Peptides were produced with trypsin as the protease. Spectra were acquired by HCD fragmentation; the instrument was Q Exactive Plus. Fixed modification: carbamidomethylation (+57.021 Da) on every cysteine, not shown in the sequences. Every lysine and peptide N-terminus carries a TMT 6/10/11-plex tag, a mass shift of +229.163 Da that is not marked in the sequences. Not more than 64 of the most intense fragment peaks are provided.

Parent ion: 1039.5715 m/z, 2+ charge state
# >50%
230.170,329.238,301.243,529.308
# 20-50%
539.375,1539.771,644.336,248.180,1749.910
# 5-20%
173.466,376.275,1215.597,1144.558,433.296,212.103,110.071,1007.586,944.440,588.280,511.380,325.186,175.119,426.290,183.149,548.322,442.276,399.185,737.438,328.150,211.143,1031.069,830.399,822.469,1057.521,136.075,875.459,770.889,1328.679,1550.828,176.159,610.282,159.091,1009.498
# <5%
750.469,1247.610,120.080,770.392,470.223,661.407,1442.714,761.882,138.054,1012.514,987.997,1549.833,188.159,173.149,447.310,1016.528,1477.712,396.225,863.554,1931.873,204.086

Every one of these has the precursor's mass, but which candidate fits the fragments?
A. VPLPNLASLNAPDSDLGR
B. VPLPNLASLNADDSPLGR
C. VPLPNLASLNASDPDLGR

Chosen: B (VPLPNLASLNADDSPLGR). Count of matched b and y ions: 17 for A, 21 for B and 17 for C.

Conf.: very strong
Assignments: 175.119 y1 | 442.276 y4 | 529.308 y5 | 644.336 y6 | 830.399 y8 | 944.440 y9 | 1057.521 y10 | 1144.558 y11 | 1215.597 y12 | 1328.679 y13 | 1442.714 y14 | 1539.771 y15 | 770.392 y15^2+ | 1749.910 y17 | 875.459 y17^2+ | 329.238 b1 | 426.290 b2 | 539.375 b3 | 750.469 b5 | 863.554 b6 | 1549.833 b13 | 761.882 y15-NH3^2+ | 301.243 a1 | 511.380 a3 | 1031.069 parent-NH3^2+ | 183.149 int(PL-CO) | 211.143 int(PL) | 212.103 int(PN) | 325.186 int(LPN) | 396.225 int(PNLA) | 230.170 whole tag | 770.889 y15^2+ 13C | 1550.828 b13 13C